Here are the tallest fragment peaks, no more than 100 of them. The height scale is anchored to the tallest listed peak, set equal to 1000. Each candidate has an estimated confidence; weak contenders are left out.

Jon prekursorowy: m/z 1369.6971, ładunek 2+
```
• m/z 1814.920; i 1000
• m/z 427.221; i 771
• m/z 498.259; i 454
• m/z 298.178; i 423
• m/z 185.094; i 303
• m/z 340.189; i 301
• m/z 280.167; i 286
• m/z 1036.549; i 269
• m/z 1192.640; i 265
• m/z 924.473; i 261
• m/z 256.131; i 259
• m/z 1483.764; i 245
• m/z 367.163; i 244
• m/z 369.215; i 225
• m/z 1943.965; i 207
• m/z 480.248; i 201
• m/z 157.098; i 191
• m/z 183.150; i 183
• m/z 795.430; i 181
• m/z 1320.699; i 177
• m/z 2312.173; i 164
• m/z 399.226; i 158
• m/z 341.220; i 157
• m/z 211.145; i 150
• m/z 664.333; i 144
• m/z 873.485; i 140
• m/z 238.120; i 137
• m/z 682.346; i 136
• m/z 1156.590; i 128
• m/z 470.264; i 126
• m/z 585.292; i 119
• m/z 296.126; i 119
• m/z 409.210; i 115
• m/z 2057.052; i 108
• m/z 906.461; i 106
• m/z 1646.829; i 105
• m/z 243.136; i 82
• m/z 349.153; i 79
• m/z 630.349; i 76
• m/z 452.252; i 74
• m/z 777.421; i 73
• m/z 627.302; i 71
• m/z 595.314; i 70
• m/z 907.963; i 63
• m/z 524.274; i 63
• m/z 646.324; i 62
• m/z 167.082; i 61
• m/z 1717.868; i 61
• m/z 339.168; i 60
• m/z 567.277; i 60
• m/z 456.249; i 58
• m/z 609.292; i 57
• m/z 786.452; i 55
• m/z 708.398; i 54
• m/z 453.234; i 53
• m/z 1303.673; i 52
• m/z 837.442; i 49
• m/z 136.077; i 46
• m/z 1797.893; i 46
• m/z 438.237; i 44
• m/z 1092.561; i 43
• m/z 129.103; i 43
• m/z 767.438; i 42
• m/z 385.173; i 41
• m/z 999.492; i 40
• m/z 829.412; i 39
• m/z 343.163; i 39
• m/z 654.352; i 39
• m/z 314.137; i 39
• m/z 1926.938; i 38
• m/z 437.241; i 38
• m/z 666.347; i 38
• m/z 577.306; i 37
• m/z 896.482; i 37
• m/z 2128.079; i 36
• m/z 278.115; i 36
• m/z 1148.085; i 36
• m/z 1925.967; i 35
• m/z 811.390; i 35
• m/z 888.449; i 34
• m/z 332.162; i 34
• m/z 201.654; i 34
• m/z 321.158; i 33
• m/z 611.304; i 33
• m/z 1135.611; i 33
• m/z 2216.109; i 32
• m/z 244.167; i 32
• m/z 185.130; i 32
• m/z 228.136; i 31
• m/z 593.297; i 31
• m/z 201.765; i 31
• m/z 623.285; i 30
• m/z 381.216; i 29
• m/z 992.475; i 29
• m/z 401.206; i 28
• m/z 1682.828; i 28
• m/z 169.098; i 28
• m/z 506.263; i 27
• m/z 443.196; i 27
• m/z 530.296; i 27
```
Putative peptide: SPIEPSALEPAYYQGVYSRPVLNTS (near certain, 99%)
PTMs: none
Chemical formula: C124H188N30O40
Theoretical neutral mass: 2737.3599 Da
Mass error: +7.2 ppm
Explained intensity: 81%
Cleavages seen: 18 of 24
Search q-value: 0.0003
Protein: Hepatocyte nuclear factor 3-alpha (FOXA1, P55317)
Residues: 448-472
Protein's organism: Homo sapiens
Observed mass: 2737.380 Da
Residues the ladder does not order: S1-P2, P20-S25
Fragment assignments: {"630.349": "y6", "786.452": "y7", "873.485": "y8", "1036.549": "y9", "1135.611": "y10", "1192.640": "y11", "1320.699": "y12", "1483.764": "y13", "1646.829": "y14", "1717.868": "y15", "1814.920": "y16", "907.963": "y16 2+", "1943.965": "y17", "2057.052": "y18", "2128.079": "y19", "2312.173": "y21", "1156.590": "y21 2+", "185.094": "b2", "298.178": "b3", "427.221": "b4", "524.274": "b5", "611.304": "b6", "682.346": "b7", "795.430": "b8", "924.473": "b9", "1092.561": "b11", "1303.673": "y12-NH3", "1797.893": "y16-NH3", "1925.967": "y17-H2O", "1926.938": "y17-NH3", "1148.085": "y21-NH3 2+", "167.082": "b2-H2O", "280.167": "b3-H2O", "409.210": "b4-H2O", "506.263": "b5-H2O", "593.297": "b6-H2O", "664.333": "b7-H2O", "777.421": "b8-H2O", "906.461": "b9-H2O", "157.098": "a2", "399.226": "a4", "654.352": "a7", "767.438": "a8", "896.482": "a9", "169.098": "int(PA)", "183.150": "int(PI-CO)", "185.130": "int(AL)", "211.145": "int(PI)", "228.136": "int(LN)", "238.120": "int(PSA-H2O)", "243.136": "int(IE)", "256.131": "int(PSA)", "296.126": "int(EPS-H2O)", "314.137": "int(EPS)", "332.162": "int(PAY)", "340.189": "int(PIE)", "349.153": "int(YQG)", "369.215": "int(PSAL)", "385.173": "int(EPSA)", "401.206": "int(SALE)", "437.241": "int(PIEP)", "498.259": "int(PSALE)", "595.314": "int(PIEPSA)", "623.285": "int(PAYYQ)", "136.077": "immonium Y"}

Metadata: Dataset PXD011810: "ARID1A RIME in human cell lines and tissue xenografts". The sample was taken from Homo sapiens. The peptides come from proteins digested with trypsin. Precursors were fragmented using HCD.